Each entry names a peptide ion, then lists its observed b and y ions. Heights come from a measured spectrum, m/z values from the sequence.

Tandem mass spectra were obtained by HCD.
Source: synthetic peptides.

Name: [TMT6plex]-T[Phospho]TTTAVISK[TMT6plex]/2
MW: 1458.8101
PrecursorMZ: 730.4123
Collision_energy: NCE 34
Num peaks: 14
376.2757 529 y1
411.1842 589 b1
463.3078 999 y2
512.2319 90 b2
576.3918 889 y3
613.2796 30 b3
675.4603 500 y4
746.4974 440 y5
785.3644 60 b5
847.5450 360 y6
884.4328 180 b6
948.5927 340 y7
997.5168 70 b7
1049.6404 569 y8

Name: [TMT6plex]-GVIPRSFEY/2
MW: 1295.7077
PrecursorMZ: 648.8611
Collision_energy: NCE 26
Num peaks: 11
182.0812 70 y1
287.1917 110 b1
376.7527 230 b5^2
386.2601 230 b2
420.2687 80 b6^2
493.8029 120 b7^2
499.3441 749 b3
558.3242 999 b8^2
798.3781 240 y6
911.4622 180 y7
1010.5306 90 y8

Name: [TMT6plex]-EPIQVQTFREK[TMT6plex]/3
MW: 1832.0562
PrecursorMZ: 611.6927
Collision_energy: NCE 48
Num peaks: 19
331.2133 809 y3^2
359.2128 999 b1
376.2757 320 y1
404.7476 20 y4^2
456.2656 430 b2
505.3183 220 y2
569.3496 370 b3
632.8642 20 y8^2
661.4194 10 y3
689.4062 20 y9^2
697.4082 260 b4
737.9326 40 y10^2
796.4766 40 b5
808.4879 20 y4
909.5355 20 y5
924.5352 10 b6
1037.5941 30 y6
1136.6625 20 y7
1264.7211 20 y8

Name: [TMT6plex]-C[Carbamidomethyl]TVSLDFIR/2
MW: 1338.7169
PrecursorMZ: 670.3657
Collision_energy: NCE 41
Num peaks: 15
175.1190 809 y1
288.2030 90 y2
390.2009 310 b1
435.2714 969 y3
491.2485 300 b2
550.2984 70 y4
590.3170 310 b3
663.3824 50 y5
677.3490 340 b4
750.4145 100 y6
790.4330 90 b5
849.4828 90 y7
905.4600 999 b6
950.5306 140 y8
1052.5284 110 b7

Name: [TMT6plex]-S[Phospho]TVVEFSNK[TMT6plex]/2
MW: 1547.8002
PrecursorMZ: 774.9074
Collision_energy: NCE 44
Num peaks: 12
376.2757 999 y1
397.1686 390 b1
490.3187 529 y2
498.2162 20 b2
577.3507 719 y3
597.2847 60 b3
696.3531 60 b4
724.4191 549 y4
853.4617 330 y5
952.5301 190 y6
1051.5985 40 y7
1152.6462 40 y8

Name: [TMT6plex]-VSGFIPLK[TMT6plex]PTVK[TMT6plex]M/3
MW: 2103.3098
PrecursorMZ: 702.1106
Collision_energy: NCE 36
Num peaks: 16
329.2386 375 b1
416.2707 125 b2
473.2921 125 b3
507.3162 187 y2
581.3751 187 y6^2
606.3846 62 y3
620.3605 562 b4
650.9233 999 b8^2
686.4435 874 y8^2
707.4323 62 y4
733.4446 624 b5
742.9856 62 y9^2
804.4851 874 y5
888.5465 187 y12^2
943.5814 62 b7
1371.8798 62 y8

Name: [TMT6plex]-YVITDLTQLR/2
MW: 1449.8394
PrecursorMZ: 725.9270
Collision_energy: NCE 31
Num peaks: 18
175.1190 270 y1
288.2030 30 y2
393.2336 420 b1
416.2616 20 y3
492.3019 350 b2
517.3093 40 y4
605.3860 260 b3
630.3933 999 y5
706.4337 110 b4
745.4203 90 y6
821.4606 989 b5
846.4680 260 y7
934.5447 180 b6
959.5520 360 y8
1035.5924 150 b7
1058.6205 420 y9
1163.6510 130 b8
1276.7350 120 b9

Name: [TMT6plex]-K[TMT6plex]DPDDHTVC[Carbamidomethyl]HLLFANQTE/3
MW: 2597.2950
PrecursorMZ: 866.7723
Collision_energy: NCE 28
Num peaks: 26
148.0604 94 y1
249.1081 189 y2
351.7312 999 b2^2
377.1667 94 y3
457.7710 339 b4^2
491.2096 94 y4
515.2845 698 b5^2
562.2467 75 y5
583.8140 94 b6^2
587.4281 57 b1
634.3378 113 b7^2
683.8720 132 b8^2
702.4550 339 b2
709.3151 75 y6
763.8873 189 b9^2
822.3992 57 y7
832.4167 490 b10^2
888.9588 565 b11^2
914.5347 94 b4
945.5009 603 b12^2
948.9309 57 y16^2
1019.0350 320 b13^2
1029.5616 113 b5
1054.5536 207 b14^2
1111.5751 226 b15^2
1175.6044 75 b16^2

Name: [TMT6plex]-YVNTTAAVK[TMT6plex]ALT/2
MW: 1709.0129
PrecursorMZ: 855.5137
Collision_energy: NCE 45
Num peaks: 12
393.2336 999 b1
492.3019 450 b2
606.3448 360 b3
661.4446 110 y4
703.9240 70 b9^2
707.3926 210 b4
760.5130 60 y5
808.4402 280 b5
831.5501 60 y6
879.4774 260 b6
950.5145 310 b7
1049.5829 60 b8

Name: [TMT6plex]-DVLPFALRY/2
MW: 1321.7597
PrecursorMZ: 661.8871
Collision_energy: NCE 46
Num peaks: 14
182.0812 20 y1
338.1823 50 y2
345.1971 739 b1
444.2656 619 b2
451.2664 20 y3
522.3035 30 y4
557.3496 999 b3
654.4024 80 b4
669.3719 20 y5
766.4246 90 y6
801.4708 160 b5
872.5079 60 b6
879.5087 30 y7
978.5771 100 y8

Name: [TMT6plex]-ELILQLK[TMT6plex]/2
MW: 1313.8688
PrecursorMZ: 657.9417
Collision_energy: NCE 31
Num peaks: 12
359.2128 669 b1
376.2757 649 y1
472.2969 769 b2
489.3598 470 y2
585.3809 999 b3
617.4184 599 y3
698.4650 629 b4
730.5024 979 y4
826.5236 549 b5
843.5865 539 y5
939.6076 340 b6
956.6706 569 y6

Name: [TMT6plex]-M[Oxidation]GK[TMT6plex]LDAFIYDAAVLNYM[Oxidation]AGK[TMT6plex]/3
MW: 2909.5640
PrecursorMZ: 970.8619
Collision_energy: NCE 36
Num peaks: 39
326.1885 11 y4^2
376.2757 150 y1
377.2056 21 b1
396.2461 11 b3^2
407.7202 32 y5^2
433.2972 387 y2
452.7881 21 b4^2
504.3343 505 y3
510.3016 419 b5^2
521.2836 11 y7^2
545.8202 118 b6^2
619.3544 451 b7^2
651.3697 226 y4
675.8964 430 b8^2
757.4281 172 b9^2
791.4850 21 b3
814.4330 236 y5
814.9415 913 b10^2
850.4601 827 b11^2
885.9787 999 b12^2
928.4760 301 y6
935.5129 301 b13^2
992.0549 64 b14^2
1019.5959 64 b5
1041.5601 258 y7
1049.0764 54 b15^2
1090.6331 32 b6
1140.6284 97 y8
1211.6655 64 y9
1237.7015 54 b7
1267.6901 11 y19^2
1282.7026 54 y10
1350.7855 54 b8
1397.7296 43 y11
1513.8489 11 b9
1560.7930 21 y12
1628.8759 32 b10
1699.9130 11 b11
1770.9501 11 b12

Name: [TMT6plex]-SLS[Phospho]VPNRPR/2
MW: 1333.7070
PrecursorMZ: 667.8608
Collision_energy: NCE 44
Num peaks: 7
175.1190 450 y1
272.1717 559 y2
317.2022 999 b1
428.2728 70 y3
430.2863 370 b2
639.3685 200 y5
738.4370 60 y6

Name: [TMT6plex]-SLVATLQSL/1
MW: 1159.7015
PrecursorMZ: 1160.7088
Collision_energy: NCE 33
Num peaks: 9
317.2022 250 b1
347.1925 30 y3
430.2863 659 b2
529.3547 999 b3
600.3918 869 b4
701.4395 869 b5
814.5236 380 b6
942.5822 370 b7
1029.6141 130 b8